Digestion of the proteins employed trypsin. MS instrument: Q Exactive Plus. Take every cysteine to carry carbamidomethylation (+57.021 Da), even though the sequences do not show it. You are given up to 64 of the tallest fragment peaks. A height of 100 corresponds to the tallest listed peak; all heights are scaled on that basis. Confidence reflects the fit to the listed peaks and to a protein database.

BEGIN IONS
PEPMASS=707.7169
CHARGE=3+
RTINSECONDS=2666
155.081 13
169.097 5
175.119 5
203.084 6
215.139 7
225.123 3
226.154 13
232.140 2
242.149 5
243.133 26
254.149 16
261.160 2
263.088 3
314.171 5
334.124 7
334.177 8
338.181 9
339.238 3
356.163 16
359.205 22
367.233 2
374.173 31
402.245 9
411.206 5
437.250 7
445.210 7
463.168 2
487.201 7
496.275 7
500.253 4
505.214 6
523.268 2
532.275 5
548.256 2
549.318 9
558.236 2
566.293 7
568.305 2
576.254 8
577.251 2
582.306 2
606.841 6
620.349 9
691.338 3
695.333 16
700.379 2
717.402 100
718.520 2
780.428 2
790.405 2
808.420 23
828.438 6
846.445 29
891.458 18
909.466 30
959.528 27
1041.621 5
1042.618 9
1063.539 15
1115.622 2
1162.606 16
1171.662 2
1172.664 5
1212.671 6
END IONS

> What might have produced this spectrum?
TVHVEEITPAVVEPAFGIGR (very high)

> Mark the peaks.
y7	717.402
b8	909.466
y8	846.445
internal EI	243.133
b7	808.420
y7++	359.205
b8-H2O	891.458
b6	695.333
b3	338.181
y4	402.245
y6	620.349
y5	549.318
b5	566.293
internal IT	215.139
internal EPAF	445.210
internal PAVVE	496.275
b4	437.250
y12	1212.671
y8-H2O	828.438
y12++	606.841
internal PA	169.097
y1	175.119
internal EI-H2O	225.123
y2	232.140
internal PAVV	367.233
y11	1115.622
a7	780.428
b7-H2O	790.405
y7-NH3	700.379